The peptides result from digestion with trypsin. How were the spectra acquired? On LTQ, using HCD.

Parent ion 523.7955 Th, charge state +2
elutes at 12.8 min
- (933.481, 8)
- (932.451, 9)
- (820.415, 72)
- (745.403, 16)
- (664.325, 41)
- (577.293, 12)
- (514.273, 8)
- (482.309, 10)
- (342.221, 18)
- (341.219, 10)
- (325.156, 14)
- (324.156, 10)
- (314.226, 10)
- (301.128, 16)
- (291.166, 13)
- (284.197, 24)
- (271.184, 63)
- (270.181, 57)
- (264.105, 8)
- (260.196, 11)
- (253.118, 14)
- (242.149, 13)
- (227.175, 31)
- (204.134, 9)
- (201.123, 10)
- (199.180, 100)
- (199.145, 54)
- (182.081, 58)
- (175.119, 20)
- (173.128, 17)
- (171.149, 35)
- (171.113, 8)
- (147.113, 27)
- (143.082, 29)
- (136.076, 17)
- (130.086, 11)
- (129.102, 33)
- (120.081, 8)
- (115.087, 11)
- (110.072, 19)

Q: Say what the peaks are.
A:
ion	m/z
y1	147.113
y2	204.134
y3	291.166
y7	577.293
y8	664.325
y10	820.415
b2	227.175
b3	284.197
y1-H2O	129.102
y1-NH3	130.086
y8-NH3^2	324.156
a2	199.180
internal IGV	270.181

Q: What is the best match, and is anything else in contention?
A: IIGVSGGTASGK (confidence 99%)

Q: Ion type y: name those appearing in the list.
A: y1, y2, y3, y7, y8 and y10.

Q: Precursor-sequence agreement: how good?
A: Theoretical m/z = 523.7957, thus error = -0.3 ppm.

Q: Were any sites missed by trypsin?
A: None.